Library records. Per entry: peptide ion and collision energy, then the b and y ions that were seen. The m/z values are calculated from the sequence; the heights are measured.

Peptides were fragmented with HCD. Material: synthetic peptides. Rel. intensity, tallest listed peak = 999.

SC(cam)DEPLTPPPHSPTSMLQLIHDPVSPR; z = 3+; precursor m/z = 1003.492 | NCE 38
<pre>
(175.119 | 76) (y1)
(248.070 | 88) (b2)
(272.172 | 74) (y2)
(359.204 | 42) (y3)
(363.097 | 160) (b3)
(404.209 | 35) (y7^2+)
(458.272 | 16) (y4)
(492.139 | 60) (b4)
(555.325 | 999) (y5)
(670.352 | 74) (y6)
(807.411 | 111) (y7)
(845.951 | 38) (y15^2+)
(889.467 | 28) (y16^2+)
(920.495 | 83) (y8)
(957.996 | 28) (y17^2+)
(1006.523 | 56) (y18^2+)
(1033.579 | 49) (y9)
(1055.049 | 99) (y19^2+)
(1103.576 | 47) (y20^2+)
(1161.637 | 33) (y10)
(1274.722 | 35) (y11)
(1492.794 | 19) (y13)
(1690.895 | 103) (y15)
(1777.927 | 23) (y16)
</pre>

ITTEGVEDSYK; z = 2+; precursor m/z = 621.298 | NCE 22
<pre>
(147.113 | 25) (y1)
(215.139 | 560) (b2)
(310.176 | 16) (y2)
(316.187 | 20) (b3)
(397.208 | 48) (y3)
(445.229 | 81) (b4)
(463.709 | 19) (y8^2+)
(502.251 | 21) (b5)
(512.235 | 60) (y4)
(514.233 | 384) (y9^2+)
(564.756 | 138) (y10^2+)
(601.319 | 28) (b6)
(641.278 | 178) (y5)
(730.362 | 15) (b7)
(740.346 | 85) (y6)
(797.368 | 523) (y7)
(845.389 | 17) (b8)
(926.410 | 250) (y8)
(932.421 | 10) (b9)
(1027.458 | 999) (y9)
(1128.505 | 290) (y10)
</pre>

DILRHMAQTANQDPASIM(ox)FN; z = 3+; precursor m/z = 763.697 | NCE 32
<pre>
(133.061 | 488) (y1)
(229.118 | 109) (b2)
(280.129 | 427) (y2)
(419.224 | 53) (b7^2+)
(427.165 | 135) (y3)
(483.253 | 115) (b8^2+)
(498.303 | 60) (b4)
(533.777 | 91) (b9^2+)
(569.295 | 132) (b10^2+)
(626.317 | 102) (b11^2+)
(635.362 | 87) (b5)
(690.346 | 184) (b12^2+)
(747.860 | 999) (b13^2+)
(766.403 | 112) (b6)
(796.386 | 88) (b14^2+)
(831.904 | 186) (b15^2+)
(837.440 | 93) (b7)
(875.420 | 226) (b16^2+)
(965.499 | 133) (b8)
(1005.480 | 91) (b18^2+)
(1066.546 | 72) (b9)
(1137.583 | 81) (b10)
(1251.626 | 58) (b11)
(1494.712 | 45) (b13)
</pre>

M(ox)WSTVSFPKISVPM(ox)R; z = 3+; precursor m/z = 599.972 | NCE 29
<pre>
(175.119 | 273) (y1)
(334.122 | 208) (b2)
(419.207 | 154) (y3)
(421.154 | 80) (b3)
(423.747 | 89) (y7^2+)
(472.273 | 385) (y8^2+)
(545.807 | 93) (y9^2+)
(589.324 | 284) (y10^2+)
(605.308 | 349) (y5)
(638.858 | 279) (y11^2+)
(689.382 | 253) (y12^2+)
(718.392 | 172) (y6)
(732.898 | 999) (y13^2+)
(825.937 | 241) (y14^2+)
(846.487 | 156) (y7)
(943.539 | 173) (y8)
</pre>

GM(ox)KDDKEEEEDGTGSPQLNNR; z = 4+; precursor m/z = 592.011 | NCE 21
<pre>
(175.119 | 5) (y1)
(205.064 | 8) (b2)
(258.648 | 27) (y4^2+)
(289.162 | 16) (y2)
(322.677 | 2) (y5^2+)
(333.159 | 3) (b3)
(371.204 | 999) (y6^2+)
(403.205 | 160) (y3)
(410.679 | 2) (b7^2+)
(414.720 | 40) (y7^2+)
(443.230 | 9) (y8^2+)
(448.186 | 4) (b4)
(475.200 | 2) (b8^2+)
(494.196 | 9) (b13^3+)
(513.203 | 6) (b14^3+)
(516.289 | 233) (y4)
(539.721 | 3) (b9^2+)
(542.214 | 46) (b15^3+)
(563.213 | 8) (b5)
(574.565 | 21) (b16^3+)
(604.243 | 7) (b10^2+)
(617.251 | 31) (b17^3+)
(639.952 | 3) (y17^3+)
(644.347 | 77) (y5)
(654.946 | 21) (b18^3+)
(661.756 | 17) (b11^2+)
(690.267 | 20) (b12^2+)
(692.960 | 2) (b19^3+)
(720.993 | 2) (y19^3+)
(730.975 | 4) (b20^3+)
(740.791 | 46) (b13^2+)
(741.400 | 156) (y6)
(769.302 | 158) (b14^2+)
(812.818 | 552) (b15^2+)
(828.432 | 5) (y7)
(861.344 | 8) (b16^2+)
(885.454 | 5) (y8)
(925.373 | 75) (b17^2+)
(949.393 | 2) (b8)
</pre>